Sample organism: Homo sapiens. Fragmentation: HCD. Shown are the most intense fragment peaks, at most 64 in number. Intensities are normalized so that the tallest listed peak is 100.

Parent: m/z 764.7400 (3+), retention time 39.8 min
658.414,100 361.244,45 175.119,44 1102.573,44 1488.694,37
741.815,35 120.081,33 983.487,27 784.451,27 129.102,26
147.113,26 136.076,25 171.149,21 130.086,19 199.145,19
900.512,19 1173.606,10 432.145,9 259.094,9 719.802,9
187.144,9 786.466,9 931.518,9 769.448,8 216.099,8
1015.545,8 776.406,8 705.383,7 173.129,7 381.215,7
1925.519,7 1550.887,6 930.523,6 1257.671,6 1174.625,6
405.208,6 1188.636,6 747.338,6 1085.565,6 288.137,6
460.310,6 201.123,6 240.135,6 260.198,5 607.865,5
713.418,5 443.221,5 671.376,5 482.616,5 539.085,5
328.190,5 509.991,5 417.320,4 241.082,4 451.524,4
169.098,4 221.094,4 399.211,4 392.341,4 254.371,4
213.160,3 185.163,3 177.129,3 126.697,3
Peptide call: PTKKSQ[Deamidated]IFSTASDNQPTVTIK
Confidence: 99%
Alternative assignments: none in contention
Mods: deamidation on Q6 | Formula: C100H166N26O35 | Theoretical neutral mass: 2291.2009 Da | Matched intensity: 50% | Cleavages seen: 13 of 20 | Source protein: Endoplasmic reticulum chaperone BiP (HSPA5, P11021) | Residues: 444-464 | Species: Homo sapiens | Precursor neutral mass: 2291.198 Da | Stretches of unproven order: P1-Q6, S9-T10, P16-T17
Assigned peaks: 120.081 [F immonium], 129.102 [y1-H2O], 130.086 [y1-NH3], 147.113 [y1], 173.129 [internal TV-CO], 201.123 [internal TV], 260.198 [y2], 361.244 [y3], 460.310 [y4], 658.414 [y6], 671.376 [b6], 769.448 [y7-NH3], 784.451 [b7], 786.466 [y7], 900.512 [y8], 931.518 [b8], 1015.545 [y9], 1085.565 [y10-NH3], 1102.573 [y10], 1173.606 [y11]